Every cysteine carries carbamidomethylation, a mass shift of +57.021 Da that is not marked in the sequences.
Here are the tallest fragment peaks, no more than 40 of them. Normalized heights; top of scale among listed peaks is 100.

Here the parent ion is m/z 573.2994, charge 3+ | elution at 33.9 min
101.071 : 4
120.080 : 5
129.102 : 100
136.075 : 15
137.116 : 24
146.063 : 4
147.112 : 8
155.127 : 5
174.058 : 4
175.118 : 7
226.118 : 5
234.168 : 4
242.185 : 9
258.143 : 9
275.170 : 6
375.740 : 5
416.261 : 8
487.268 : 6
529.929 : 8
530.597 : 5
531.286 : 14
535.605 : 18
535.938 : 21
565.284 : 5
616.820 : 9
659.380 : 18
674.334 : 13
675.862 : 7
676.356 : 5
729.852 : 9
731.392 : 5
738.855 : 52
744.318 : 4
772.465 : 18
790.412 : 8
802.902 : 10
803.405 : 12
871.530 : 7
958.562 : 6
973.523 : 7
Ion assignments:
| m/z | ion |
|---|---|
| 175.118 | y1+ |
| 416.261 | y3+ |
| 531.286 | y4+ |
| 659.380 | y5+ |
| 772.465 | y6+ |
| 871.530 | y7+ |
| 958.562 | y8+ |
| 616.820 | y10++ |
| 674.334 | y11++ |
| 738.855 | y12++ |
| 802.902 | y13++ |
| 535.605 | y13+++ |
| 242.185 | b2+ |
| 729.852 | y12-H2O++ |
| 101.071 | immonium Q |
| 535.938 | y13+++ 13C |
| 803.405 | y13++ 13C |
Top candidate: LKEDNCSVLKDQLR
Estimated confidence: 0.99
Close rivals: none found
Elemental formula: C71H124N22O25S | Monoisotopic mass: 1716.8829 Da | Precursor error: -3.8 ppm | Intensity explained: 48% | Protein: Golgin subfamily B member 1 (GOLGB1, Q14789) | Position in protein: 2228-2241 | Protein's organism: Homo sapiens

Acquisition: Sample from Homo sapiens. The sample: extract: whole proteome; method: triplex SILAC (light/medium/heavy), basic reversed-phase fractionation, Q Exactive; silac mix: light lenalidomide 1 uM, medium lenalidomide 10 uM, heavy DMSO; fraction: 19. Protease used: trypsin. Fragmentation | HCD.